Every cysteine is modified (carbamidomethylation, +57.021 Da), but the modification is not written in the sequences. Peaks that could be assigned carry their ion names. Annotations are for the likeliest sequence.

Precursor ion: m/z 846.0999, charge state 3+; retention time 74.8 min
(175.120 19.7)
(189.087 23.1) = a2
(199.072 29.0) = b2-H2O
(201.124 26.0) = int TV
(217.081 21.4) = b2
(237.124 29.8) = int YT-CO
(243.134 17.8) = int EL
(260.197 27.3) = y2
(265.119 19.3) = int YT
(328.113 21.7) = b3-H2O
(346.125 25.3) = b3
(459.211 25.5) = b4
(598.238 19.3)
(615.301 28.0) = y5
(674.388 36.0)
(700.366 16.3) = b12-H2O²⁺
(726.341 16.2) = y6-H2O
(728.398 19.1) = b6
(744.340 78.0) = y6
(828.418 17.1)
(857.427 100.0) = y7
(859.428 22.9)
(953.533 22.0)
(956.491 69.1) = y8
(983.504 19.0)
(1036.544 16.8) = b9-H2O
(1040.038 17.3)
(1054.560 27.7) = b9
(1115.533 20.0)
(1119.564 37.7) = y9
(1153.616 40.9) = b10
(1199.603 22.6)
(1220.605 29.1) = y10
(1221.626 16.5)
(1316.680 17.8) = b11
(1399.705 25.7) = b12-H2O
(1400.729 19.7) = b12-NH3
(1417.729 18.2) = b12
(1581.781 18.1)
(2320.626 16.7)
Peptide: DTELIRPQTVYTYVLEN[Ammonia-loss]EELK (0.70) or something unlisted (0.30)
Measured neutral mass: 2535.278 Da

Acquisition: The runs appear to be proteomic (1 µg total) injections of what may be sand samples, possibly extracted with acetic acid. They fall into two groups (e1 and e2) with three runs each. The protease used was trypsin. Frag. method: HCD.